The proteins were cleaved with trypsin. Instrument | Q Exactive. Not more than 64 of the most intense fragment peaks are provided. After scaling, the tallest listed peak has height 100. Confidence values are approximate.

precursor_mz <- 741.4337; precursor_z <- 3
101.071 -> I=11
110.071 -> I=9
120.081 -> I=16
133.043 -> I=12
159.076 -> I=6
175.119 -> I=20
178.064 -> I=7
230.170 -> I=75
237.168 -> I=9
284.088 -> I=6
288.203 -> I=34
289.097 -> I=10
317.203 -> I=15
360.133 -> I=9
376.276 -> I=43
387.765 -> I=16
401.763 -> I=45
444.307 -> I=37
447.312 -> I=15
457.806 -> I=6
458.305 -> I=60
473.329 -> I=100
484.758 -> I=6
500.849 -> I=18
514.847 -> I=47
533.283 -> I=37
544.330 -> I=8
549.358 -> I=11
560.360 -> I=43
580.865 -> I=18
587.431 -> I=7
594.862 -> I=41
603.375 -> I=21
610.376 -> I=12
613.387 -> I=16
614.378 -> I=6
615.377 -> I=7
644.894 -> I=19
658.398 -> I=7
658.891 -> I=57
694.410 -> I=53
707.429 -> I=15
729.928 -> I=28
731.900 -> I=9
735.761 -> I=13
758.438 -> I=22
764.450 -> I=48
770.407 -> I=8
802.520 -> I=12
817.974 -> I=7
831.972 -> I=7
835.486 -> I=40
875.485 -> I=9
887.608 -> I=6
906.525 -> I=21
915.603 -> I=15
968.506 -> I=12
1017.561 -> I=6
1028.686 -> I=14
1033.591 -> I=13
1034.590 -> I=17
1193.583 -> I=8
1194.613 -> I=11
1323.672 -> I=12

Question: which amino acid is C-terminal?
Lysine, symbol K.

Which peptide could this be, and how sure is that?
[+229.1629]-K[+229.1629]SQLIC[+57.0215]QAAGFSPK[+229.1629] (confidence 99%)

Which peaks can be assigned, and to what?
imm. Q 101.07
imm. F 120.08
imm. C(cam) 133.04
cleaved tag 230.17
y2++ 237.17
internal C[+57.0215]Q 289.10
internal C[+57.0215]QA 360.13
y1+ 376.28
b3++ 401.76
b4++ 458.31
y2+ 473.33
b5++ 514.85
y3+ 560.36
b1+ 587.43
b6++ 594.86
b7++ 658.89
b8++ 694.41
y4+ 707.43
b9++ 729.93
p-NH3+++ 735.76
b10++ 758.44
y5+ 764.45
b3+ 802.52
b11++ 831.97
y6+ 835.49
b12++ 875.49
a4+ 887.61
y7+ 906.53
b4+ 915.60
y8-NH3+ 1017.56
b5+ 1028.69
y8+ 1034.59
y9+ 1194.61

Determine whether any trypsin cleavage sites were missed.
Cleavage did not occur after K1; the total is 1.